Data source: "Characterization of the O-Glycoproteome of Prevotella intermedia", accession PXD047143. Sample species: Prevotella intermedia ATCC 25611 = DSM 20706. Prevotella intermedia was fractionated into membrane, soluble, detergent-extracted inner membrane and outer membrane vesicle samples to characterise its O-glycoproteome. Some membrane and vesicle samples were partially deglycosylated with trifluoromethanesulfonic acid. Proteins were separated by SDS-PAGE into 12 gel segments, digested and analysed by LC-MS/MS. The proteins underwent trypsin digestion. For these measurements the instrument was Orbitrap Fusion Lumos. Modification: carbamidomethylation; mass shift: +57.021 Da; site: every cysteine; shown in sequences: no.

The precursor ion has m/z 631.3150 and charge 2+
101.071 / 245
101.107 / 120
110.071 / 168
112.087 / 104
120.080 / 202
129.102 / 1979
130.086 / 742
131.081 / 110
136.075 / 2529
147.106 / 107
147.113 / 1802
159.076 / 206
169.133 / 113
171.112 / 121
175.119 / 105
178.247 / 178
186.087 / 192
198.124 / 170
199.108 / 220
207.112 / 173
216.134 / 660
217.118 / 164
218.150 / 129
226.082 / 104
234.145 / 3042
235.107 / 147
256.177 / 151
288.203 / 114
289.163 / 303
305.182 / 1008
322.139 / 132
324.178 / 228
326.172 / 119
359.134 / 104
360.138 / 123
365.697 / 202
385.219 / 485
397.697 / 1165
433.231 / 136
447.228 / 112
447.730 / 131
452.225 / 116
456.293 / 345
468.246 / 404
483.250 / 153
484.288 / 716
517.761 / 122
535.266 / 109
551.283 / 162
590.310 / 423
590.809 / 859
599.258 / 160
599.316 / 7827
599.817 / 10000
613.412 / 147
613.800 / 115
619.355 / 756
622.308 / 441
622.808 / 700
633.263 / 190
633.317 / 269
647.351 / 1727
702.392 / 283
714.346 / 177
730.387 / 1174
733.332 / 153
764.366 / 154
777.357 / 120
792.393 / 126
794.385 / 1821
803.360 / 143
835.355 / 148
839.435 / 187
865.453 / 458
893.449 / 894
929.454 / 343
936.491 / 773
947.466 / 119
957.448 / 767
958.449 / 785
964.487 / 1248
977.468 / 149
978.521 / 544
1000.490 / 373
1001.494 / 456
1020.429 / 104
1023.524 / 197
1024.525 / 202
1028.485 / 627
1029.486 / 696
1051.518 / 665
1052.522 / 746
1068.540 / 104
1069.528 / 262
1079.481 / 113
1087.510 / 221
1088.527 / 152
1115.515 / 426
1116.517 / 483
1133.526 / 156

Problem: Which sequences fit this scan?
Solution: RVEVYM[+15.9949]YASK (99%)

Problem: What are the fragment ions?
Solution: 147.113: y1, 234.145: y2, 305.182: y3, 468.246: y4, 256.177: b2, 385.219: b3, 484.288: b4, 647.351: b5, 324.178: b5²⁺, 794.385: b6, 397.697: b6²⁺, 957.448: b7, 1028.485: b8, 1115.515: b9, 129.102: y1-H2O, 130.086: y1-NH3, 216.134: y2-H2O, 217.118: y2-NH3, 551.283: y5-CH4SO, 714.346: y6-CH4SO, 1087.510: y9-H2O, 730.387: b6-CH4SO, 777.357: b6-NH3, 893.449: b7-CH4SO, 964.487: b8-CH4SO, 1051.518: b9-CH4SO, 456.293: a4, 619.355: a5, 929.454: a7, 1000.490: a8, 599.316: parent-CH4SO²⁺, 622.308: parent-H2O²⁺, 622.808: parent-NH3²⁺, 322.139: int YAS, 101.107: imm K, 112.087: imm R-NH3, 136.075: imm Y, 599.817: parent-CH4SO²⁺ iso1, 958.449: b7 iso1, 1001.494: a8 iso1, 1029.486: b8 iso1, 1052.522: b9-CH4SO iso1, 1116.517: b9 iso1

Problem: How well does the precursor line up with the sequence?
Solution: The deviation from the calculated m/z of 631.3159 is -1.4 ppm.

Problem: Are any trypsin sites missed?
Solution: 1 left uncut: after R1.

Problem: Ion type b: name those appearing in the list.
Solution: b2, b3, b4, b5, b6, b7, b8 and b9.

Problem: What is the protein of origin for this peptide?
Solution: OmpA-like domain-containing protein (CTM50_02690, A0A2D3NAQ1), residues 206 to 215 (other genes whose proteins hold it: 10).